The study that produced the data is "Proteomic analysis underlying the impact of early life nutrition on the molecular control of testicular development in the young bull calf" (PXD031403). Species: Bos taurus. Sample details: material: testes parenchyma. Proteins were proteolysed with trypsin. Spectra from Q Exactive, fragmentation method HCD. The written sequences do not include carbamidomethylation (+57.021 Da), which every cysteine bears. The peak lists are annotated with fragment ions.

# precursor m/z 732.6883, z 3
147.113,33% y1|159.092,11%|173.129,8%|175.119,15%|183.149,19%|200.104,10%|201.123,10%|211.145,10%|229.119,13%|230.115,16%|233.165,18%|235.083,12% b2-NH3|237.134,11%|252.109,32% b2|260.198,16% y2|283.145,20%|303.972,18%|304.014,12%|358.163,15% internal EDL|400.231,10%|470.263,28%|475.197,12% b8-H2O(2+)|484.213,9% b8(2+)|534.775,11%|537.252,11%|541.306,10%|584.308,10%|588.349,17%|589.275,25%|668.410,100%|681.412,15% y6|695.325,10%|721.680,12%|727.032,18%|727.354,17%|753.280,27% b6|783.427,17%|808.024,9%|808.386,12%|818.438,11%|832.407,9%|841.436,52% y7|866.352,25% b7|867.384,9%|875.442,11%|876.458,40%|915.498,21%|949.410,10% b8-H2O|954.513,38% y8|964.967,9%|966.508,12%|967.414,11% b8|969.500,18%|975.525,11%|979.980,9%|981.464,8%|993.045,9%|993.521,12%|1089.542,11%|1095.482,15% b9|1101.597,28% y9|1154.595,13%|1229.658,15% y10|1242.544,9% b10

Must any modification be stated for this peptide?
No modification to report.

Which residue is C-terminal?
K (lysine).

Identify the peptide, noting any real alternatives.
NHQEEDLTQFLCANHVLK - very high

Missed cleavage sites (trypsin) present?
There are none.